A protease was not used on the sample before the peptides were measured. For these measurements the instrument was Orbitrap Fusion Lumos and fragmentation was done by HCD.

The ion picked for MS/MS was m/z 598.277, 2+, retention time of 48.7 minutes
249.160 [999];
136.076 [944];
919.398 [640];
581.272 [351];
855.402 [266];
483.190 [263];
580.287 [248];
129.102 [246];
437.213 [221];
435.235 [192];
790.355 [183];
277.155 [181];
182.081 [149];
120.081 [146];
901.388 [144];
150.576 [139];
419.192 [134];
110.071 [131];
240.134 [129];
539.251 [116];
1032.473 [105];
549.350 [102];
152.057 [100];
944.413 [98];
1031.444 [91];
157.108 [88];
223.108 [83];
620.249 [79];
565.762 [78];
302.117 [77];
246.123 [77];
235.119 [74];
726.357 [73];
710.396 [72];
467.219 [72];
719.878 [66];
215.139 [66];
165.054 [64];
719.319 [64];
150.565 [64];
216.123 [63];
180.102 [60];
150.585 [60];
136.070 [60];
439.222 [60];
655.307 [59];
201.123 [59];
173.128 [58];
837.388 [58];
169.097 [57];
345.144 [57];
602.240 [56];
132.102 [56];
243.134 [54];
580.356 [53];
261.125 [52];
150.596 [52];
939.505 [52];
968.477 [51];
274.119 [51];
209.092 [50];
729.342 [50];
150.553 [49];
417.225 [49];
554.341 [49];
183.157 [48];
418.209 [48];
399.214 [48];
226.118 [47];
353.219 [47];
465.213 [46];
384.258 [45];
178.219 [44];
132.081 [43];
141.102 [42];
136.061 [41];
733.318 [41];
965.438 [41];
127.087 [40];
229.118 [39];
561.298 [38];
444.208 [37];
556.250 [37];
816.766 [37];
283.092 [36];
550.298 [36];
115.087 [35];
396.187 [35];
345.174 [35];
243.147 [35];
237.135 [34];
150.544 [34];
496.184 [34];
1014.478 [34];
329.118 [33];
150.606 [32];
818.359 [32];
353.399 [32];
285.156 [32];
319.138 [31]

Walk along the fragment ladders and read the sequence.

The precursor at m/z 598.277, charge 2+, has a neutral mass of 1194.539 Da.

y series read C-terminus first; origin at water plus a proton (19.018):
y1 182.081: +163.063 = Y
y2 329.118: +147.037 = M(+15.99)
y4 483.190: +154.072 = a gap, perhaps G + P
y5 620.249: +137.059 = H
y6 719.319: +99.070 = V
y7 790.355: +71.036 = A
y8 919.398: +129.043 = E
y9 1032.473: +113.075 = L/I
MH+ exceeds the last y ion by 163.07, corresponding to Y

Series: b; read from: N-terminus; start: a proton (1.007):
b2 277.155: +276.148 = a gap, perhaps L/I + Y
b 1014.478: +737.323 = a stretch that the mass alone does not identify
End of the b ladder to MH+ - H2O: 163.06 = Y

These singly charged ions give only part of the sequence: YLEAVH[gap 154.072]M(+15.99)Y. Read L as L or I.

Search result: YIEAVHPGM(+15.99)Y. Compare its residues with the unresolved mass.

PG accounts for the 154.072 gap (calc. 154.074).
Its calculated mass is 1194.538 Da, and the precursor gives 1194.539.

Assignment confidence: secure, 99%
Peak assignments: {"a2": 249.160, "imm. Y": 136.076, "y8": 919.398, "y8-CH4SO": 855.402, "y4": 483.190, "EAVH internal": 437.213, "y7": 790.355, "b2": 277.155, "y1": 182.081, "y8-H2O": 901.388, "y4-CH4SO": 419.192, "imm. H": 110.071, "y9": 1032.473, "y5": 620.249, "PGM(+15.99) internal": 302.117, "y7-CH4SO": 726.357, "y6": 719.319, "y5-CH4SO": 556.250, "b9": 1014.478, "y2": 329.118}